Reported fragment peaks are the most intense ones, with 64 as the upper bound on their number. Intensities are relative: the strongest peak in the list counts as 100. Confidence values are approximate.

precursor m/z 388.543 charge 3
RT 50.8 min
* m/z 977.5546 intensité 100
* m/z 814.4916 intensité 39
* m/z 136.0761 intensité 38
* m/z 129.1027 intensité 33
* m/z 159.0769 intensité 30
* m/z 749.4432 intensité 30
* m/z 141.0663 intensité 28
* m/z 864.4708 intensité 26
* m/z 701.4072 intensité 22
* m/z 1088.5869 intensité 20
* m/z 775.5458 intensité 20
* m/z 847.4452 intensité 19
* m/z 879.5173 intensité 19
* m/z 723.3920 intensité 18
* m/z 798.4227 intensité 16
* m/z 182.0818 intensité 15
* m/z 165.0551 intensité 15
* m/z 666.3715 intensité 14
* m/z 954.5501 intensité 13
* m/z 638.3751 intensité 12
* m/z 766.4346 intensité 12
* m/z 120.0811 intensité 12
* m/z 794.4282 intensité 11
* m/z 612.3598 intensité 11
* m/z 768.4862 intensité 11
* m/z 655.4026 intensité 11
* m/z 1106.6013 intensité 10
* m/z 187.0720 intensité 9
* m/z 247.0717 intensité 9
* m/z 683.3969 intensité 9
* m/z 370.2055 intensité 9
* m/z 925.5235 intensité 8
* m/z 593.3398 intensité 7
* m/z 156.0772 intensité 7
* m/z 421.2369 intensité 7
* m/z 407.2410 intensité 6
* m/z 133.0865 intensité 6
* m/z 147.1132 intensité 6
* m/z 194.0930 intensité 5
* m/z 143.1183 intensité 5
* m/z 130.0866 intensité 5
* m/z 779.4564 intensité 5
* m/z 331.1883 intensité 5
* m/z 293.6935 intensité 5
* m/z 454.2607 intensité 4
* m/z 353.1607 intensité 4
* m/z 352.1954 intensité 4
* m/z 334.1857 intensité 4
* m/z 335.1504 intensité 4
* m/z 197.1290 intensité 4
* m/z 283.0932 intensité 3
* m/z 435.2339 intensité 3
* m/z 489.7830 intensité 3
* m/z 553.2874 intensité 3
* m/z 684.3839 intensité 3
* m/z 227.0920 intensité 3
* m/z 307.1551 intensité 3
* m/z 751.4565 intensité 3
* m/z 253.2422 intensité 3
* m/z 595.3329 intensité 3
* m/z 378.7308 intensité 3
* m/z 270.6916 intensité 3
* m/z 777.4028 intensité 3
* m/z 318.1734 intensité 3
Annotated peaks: 182.0818 -> y1+, 593.3398 -> y5+, 749.4432 -> y6+, 864.4708 -> y7+, 977.5546 -> y8+, 1106.6013 -> y9+, 187.0720 -> b2+, 798.4227 -> b7+, 435.2339 -> b8++, 847.4452 -> y7-NH3+, 1088.5869 -> y9-H2O+, 159.0769 -> a2+, 136.0761 -> Y immonium
Best match: GEIDRARAIY
Chance of being right: 99%
Elemental formula: C50H82N16O16; Monoisotopic mass: 1162.6095 Da; Protein match: Pre-mRNA-splicing factor SYF1 (XAB2, Q9HCS7)

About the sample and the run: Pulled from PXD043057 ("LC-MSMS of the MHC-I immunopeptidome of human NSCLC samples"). In terms of species, the sample is from Homo sapiens. Conditions of this sample: material: lung tumor tissue; clinical group: non-small cell lung carcinoma; extract: MHC class I immunoprecipitation (W6/32), eluted peptides. The samples were not digested with a protease. MS/MS acquired on orbitrap.